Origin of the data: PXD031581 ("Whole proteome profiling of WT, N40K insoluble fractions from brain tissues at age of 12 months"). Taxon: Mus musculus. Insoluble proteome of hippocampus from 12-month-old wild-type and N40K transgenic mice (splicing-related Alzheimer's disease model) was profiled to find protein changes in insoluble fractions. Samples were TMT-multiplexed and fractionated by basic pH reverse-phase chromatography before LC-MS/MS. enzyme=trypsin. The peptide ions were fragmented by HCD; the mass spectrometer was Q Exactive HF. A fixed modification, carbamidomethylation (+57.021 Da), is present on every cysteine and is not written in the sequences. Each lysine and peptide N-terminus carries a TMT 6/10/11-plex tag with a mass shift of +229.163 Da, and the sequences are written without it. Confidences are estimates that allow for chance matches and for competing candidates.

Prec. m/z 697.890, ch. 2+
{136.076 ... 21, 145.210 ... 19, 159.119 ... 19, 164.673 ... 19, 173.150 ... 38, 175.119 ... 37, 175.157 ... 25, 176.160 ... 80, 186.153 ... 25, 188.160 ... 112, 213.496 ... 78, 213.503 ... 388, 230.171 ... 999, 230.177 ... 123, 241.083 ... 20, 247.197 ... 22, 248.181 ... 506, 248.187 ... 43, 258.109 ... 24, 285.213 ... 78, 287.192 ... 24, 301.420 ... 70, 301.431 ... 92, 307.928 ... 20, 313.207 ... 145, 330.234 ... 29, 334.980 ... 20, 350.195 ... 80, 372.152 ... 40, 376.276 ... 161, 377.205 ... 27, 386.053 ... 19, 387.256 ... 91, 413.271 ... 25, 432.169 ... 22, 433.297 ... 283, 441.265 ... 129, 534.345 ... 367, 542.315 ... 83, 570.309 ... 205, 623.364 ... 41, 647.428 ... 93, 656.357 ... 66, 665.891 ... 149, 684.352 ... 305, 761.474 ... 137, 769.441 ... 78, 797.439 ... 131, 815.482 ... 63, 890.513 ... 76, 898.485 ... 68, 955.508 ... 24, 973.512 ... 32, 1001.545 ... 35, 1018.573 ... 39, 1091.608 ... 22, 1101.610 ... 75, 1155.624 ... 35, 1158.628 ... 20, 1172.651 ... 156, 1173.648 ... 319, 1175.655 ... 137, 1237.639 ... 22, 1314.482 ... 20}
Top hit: M[+15.9949]QENITGK
Chance of being right: 99%
Competing matches: nothing close
Elemental formula: C53[13C]8H105N13[15N]2O19S; Calculated mass: 1393.7641 Da; Cleavages seen: 7 of 7; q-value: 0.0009; Source protein: Ribosomal L1 domain-containing protein 1 (Rsl1d1, Q8BVY0); Residues whose order the peaks leave open: none
Matched peaks:
{136.076 ... 21 unassigned, 145.210 ... 19 unassigned, 159.119 ... 19 unassigned, 164.673 ... 19 unassigned, 173.150 ... 38 unassigned, 175.119 ... 37 unassigned, 175.157 ... 25 unassigned, 176.160 ... 80 unassigned, 186.153 ... 25 unassigned, 188.160 ... 112 unassigned, 213.496 ... 78 unassigned, 213.503 ... 388 unassigned, 230.171 ... 999 tag ion, 230.177 ... 123 unassigned, 241.083 ... 20 unassigned, 247.197 ... 22 unassigned, 248.181 ... 506 unassigned, 248.187 ... 43 unassigned, 258.109 ... 24 unassigned, 285.213 ... 78 unassigned, 287.192 ... 24 unassigned, 301.420 ... 70 unassigned, 301.431 ... 92 unassigned, 307.928 ... 20 unassigned, 313.207 ... 145 unassigned, 330.234 ... 29 unassigned, 334.980 ... 20 unassigned, 350.195 ... 80 unassigned, 372.152 ... 40 unassigned, 376.276 ... 161 y1, 377.205 ... 27 b1, 386.053 ... 19 unassigned, 387.256 ... 91 unassigned, 413.271 ... 25 unassigned, 432.169 ... 22 unassigned, 433.297 ... 283 y2, 441.265 ... 129 b2-CH4SO, 534.345 ... 367 y3, 542.315 ... 83 unassigned, 570.309 ... 205 b3-CH4SO, 623.364 ... 41 unassigned, 647.428 ... 93 y4, 656.357 ... 66 unassigned, 665.891 ... 149 precursor-CH4SO++, 684.352 ... 305 b4-CH4SO, 761.474 ... 137 y5, 769.441 ... 78 unassigned, 797.439 ... 131 b5-CH4SO, 815.482 ... 63 unassigned, 890.513 ... 76 y6, 898.485 ... 68 b6-CH4SO, 955.508 ... 24 b7-CH4SO, 973.512 ... 32 unassigned, 1001.545 ... 35 y7-NH3, 1018.573 ... 39 y7, 1091.608 ... 22 unassigned, 1101.610 ... 75 unassigned, 1155.624 ... 35 unassigned, 1158.628 ... 20 unassigned, 1172.651 ... 156 unassigned, 1173.648 ... 319 unassigned, 1175.655 ... 137 unassigned, 1237.639 ... 22 unassigned, 1314.482 ... 20 unassigned}